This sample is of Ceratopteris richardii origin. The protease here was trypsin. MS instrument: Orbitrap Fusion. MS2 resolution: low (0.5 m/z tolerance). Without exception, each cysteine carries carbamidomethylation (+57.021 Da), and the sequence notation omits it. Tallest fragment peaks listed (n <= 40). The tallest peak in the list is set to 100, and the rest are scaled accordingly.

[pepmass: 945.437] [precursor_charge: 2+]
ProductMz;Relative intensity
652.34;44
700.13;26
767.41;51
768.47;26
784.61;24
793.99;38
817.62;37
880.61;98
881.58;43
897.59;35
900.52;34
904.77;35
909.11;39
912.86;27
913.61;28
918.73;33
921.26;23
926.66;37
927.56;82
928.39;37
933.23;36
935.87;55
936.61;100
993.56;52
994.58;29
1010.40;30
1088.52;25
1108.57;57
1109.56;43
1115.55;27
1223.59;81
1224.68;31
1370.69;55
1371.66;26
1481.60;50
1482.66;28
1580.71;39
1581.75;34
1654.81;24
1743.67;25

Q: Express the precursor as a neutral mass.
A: Evaluating 2 × (m/z − 1.00728) gives 1888.859 Da.

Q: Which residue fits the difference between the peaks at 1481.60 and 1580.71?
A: The step is 99.11; valine (V) has residue mass 99.07 and matches it.

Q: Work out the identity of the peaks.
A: 652.34 [y5], 767.41 [y6], 768.47 [y6 M+1], 793.99 [y13^2], 880.61 [y7], 881.58 [y7 M+1], 936.61 [precursor-H2O^2], 993.56 [y8], 994.58 [y8 M+1], 1010.40 [b9], 1108.57 [y9], 1109.56 [y9 M+1], 1223.59 [y10], 1224.68 [y10 M+1], 1370.69 [y11], 1371.66 [y11 M+1], 1481.60 [b13], 1580.71 [b14], 1581.75 [b14 M+1], 1743.67 [b15]

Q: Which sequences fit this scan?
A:
- [Acetyl]-SSSSEFDDIIDKDVYK (confident)

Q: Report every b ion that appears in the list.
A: b9, b13, b14 and b15.

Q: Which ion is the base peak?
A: You are looking at precursor-H2O^2 at m/z 936.61, which corresponds to the whole peptide after loss of water.

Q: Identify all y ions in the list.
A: y5, y6, y7, y8, y9, y10, y11 and y13.